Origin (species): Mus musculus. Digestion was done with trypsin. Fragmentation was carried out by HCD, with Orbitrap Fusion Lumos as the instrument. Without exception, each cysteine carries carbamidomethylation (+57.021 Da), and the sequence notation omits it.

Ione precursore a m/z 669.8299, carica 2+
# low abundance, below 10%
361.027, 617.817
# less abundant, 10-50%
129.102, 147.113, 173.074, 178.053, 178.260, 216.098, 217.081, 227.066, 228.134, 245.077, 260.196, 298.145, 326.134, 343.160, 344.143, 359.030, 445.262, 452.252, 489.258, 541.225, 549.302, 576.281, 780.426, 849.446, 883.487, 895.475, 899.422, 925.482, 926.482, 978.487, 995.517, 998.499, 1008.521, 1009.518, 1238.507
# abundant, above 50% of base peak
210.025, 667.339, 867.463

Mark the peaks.
y1	147.11
y4	452.25
y6	667.34
y7	780.43
y8	867.46
y9	995.52
b2	245.08
b3	344.14
y1-H2O	129.10
y8-H2O	849.45
y9-NH3	978.49
y9-H2O 2+	489.26
b2-H2O	227.07
b3-H2O	326.13
b5-H2O	541.23
a2	217.08
internal-QS	216.10
internal-VQ	228.13
internal-DVQ	343.16

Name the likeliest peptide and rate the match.
EDVQSLSQSFAK
Confidence in the match: 0.99

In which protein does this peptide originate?
Cholesterol transporter ABCA5 (Abca5, Q8K448), residues 1574 to 1585.

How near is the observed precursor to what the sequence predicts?
Theory gives m/z 669.8304; the error is then -0.8 ppm.

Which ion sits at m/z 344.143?
That's b3 at m/z 344.143, in other words the first 3 residues (EDV), charge 1+.